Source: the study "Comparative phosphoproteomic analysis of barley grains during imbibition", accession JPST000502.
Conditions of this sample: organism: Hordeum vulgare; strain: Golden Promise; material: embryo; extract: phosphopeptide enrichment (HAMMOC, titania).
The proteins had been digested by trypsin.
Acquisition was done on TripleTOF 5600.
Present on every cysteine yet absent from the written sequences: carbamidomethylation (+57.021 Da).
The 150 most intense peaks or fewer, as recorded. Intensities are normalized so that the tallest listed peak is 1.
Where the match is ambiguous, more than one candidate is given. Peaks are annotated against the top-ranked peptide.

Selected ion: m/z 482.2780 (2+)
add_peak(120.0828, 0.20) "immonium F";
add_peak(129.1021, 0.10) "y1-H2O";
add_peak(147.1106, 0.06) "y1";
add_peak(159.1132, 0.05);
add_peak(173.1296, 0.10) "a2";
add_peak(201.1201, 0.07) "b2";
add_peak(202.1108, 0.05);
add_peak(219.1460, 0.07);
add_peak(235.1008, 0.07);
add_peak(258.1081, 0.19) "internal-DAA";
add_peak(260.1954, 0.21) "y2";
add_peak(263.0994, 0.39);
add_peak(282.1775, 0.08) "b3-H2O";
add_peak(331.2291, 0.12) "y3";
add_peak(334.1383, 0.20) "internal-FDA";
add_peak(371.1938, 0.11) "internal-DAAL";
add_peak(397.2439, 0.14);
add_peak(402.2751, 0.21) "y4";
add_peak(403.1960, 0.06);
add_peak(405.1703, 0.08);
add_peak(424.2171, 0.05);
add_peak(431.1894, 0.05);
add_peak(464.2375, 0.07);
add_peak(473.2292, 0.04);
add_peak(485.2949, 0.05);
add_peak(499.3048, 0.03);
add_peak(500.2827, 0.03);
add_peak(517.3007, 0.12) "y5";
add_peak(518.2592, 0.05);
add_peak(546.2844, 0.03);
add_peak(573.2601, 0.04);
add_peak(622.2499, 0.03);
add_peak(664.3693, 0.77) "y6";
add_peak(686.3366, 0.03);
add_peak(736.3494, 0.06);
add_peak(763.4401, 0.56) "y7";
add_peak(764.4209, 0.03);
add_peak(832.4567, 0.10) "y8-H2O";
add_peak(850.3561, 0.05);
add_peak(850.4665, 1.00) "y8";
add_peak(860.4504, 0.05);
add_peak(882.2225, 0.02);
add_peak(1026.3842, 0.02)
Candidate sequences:
1) LSVFDAALK (0.99)
Modifications: none | Calculated mass: 962.5437 Da | Error: -2.3 ppm | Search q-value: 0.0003 | Precursor neutral mass: 962.541 Da | Residues whose order the peaks leave open: none